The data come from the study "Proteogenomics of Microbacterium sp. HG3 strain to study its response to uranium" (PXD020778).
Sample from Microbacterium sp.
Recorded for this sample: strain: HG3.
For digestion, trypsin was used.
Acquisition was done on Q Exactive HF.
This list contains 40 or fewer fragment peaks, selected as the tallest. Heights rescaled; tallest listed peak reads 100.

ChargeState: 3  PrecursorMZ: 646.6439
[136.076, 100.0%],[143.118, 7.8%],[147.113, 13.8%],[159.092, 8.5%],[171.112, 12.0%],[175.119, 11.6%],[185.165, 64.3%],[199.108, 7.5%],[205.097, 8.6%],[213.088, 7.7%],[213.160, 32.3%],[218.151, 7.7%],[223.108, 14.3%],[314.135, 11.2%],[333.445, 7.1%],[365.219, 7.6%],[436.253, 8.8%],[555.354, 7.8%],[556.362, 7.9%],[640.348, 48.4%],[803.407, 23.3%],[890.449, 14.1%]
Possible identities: {"IVETYPTDESYGFAFAK": "near certain"}
Modified residues: none
Calculated mass: 1936.9095 Da
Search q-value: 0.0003
Labelled peaks: 136.076 = immonium Y | 147.113 = y1 | 171.112 = int PT-CO | 185.165 = a2 | 199.108 = int PT | 205.097 = int GF | 213.160 = b2 | 218.151 = y2 | 314.135 = int PTD | 365.219 = y3 | 436.253 = y4 | 640.348 = y6 | 803.407 = y7 | 890.449 = y8